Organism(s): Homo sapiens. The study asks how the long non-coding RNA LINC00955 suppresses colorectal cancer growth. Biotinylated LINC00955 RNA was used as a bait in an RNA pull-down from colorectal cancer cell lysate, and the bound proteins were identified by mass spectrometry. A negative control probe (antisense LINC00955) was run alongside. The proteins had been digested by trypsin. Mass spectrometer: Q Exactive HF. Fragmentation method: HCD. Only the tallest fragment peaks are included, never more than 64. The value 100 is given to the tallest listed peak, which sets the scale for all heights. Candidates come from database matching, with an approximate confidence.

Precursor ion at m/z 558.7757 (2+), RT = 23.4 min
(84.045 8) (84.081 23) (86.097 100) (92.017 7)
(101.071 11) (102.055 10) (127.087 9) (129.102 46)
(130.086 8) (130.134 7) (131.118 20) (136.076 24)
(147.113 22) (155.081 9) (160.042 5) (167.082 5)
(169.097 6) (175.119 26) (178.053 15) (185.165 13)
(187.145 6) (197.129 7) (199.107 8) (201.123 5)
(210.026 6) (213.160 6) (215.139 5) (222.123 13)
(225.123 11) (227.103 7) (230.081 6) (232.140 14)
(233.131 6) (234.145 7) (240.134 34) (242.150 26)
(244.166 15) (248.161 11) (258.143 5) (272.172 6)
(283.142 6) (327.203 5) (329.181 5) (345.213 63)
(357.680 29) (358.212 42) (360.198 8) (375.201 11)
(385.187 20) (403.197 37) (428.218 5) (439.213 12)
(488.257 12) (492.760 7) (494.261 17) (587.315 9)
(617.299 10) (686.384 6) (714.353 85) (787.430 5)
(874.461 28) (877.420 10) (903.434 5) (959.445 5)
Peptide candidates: {"[Gln->pyro-Glu]-QKYPEQQGR": "99%"}
Precursor error: +0.8 ppm; Matched intensity: 39%; Source protein: Retinoic acid receptor RXR-beta (RXRB, P28702); Protein positions: 477-485; Organism: Homo sapiens; Precursor neutral mass: 1115.537 Da
Ion assignments: 714.353 -> y6, 403.197 -> b3, 240.134 -> b2, 357.680 -> y6++, 175.119 -> y1, 136.076 -> immonium Y, 84.081 -> immonium K-NH3, 385.187 -> b3-H2O, 232.140 -> y2, 222.123 -> b2-H2O, 439.213 -> y7++, 488.257 -> y4, 101.071 -> immonium Q, 375.201 -> a3, 617.299 -> y5, 102.055 -> immonium E, 877.420 -> y7, 84.045 -> a1, 360.198 -> y3